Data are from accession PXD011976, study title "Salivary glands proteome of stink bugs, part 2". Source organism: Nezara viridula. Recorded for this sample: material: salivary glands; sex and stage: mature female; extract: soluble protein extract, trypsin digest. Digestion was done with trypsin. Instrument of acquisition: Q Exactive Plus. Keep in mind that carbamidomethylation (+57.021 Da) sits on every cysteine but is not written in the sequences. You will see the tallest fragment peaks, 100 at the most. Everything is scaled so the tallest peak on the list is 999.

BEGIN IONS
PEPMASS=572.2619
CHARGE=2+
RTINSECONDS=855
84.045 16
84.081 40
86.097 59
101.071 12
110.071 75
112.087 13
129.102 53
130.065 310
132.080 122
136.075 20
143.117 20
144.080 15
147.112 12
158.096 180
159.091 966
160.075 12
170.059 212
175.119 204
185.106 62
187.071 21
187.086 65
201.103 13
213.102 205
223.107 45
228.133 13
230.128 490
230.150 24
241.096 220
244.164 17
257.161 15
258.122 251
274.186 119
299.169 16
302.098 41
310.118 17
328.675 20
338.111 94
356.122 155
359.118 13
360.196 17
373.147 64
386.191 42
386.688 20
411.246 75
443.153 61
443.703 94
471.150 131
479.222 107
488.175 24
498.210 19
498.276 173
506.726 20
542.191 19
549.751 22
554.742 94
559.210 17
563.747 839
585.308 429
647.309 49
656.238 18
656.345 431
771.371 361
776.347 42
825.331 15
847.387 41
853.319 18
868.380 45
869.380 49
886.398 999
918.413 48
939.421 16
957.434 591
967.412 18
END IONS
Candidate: WADDASSHVR
Estimated probability: 99%
Mods: none; Calculated monoisotopic mass: 1142.5105 Da; Source protein: Staphylococcal nuclease domain-containing protein 1 (NEZAVI_LOCUS5186, A0A9P0EE14); Protein's organism: Nezara viridula; Measured neutral mass: 1142.509 Da; Residues the ladder does not order: none
Assignments:
| m/z | ion |
|---|---|
| 175.119 | y_1 |
| 274.186 | y_2 |
| 411.246 | y_3 |
| 498.276 | y_4 |
| 585.308 | y_5 |
| 656.345 | y_6 |
| 328.675 | y_6 2+ |
| 771.371 | y_7 |
| 386.191 | y_7 2+ |
| 886.398 | y_8 |
| 443.703 | y_8 2+ |
| 957.434 | y_9 |
| 479.222 | y_9 2+ |
| 258.122 | b_2 |
| 373.147 | b_3 |
| 488.175 | b_4 |
| 559.210 | b_5 |
| 257.161 | y_2-NH3 |
| 868.380 | y_8-H2O |
| 869.380 | y_8-NH3 |
| 939.421 | y_9-H2O |
| 230.128 | a_2 |
| 563.747 | precursor-NH3 2+ |
| 187.071 | internal AD |
| 302.098 | internal ADD |
| 110.071 | H immonium |
| 112.087 | R-NH3 immonium |
| 159.091 | W immonium |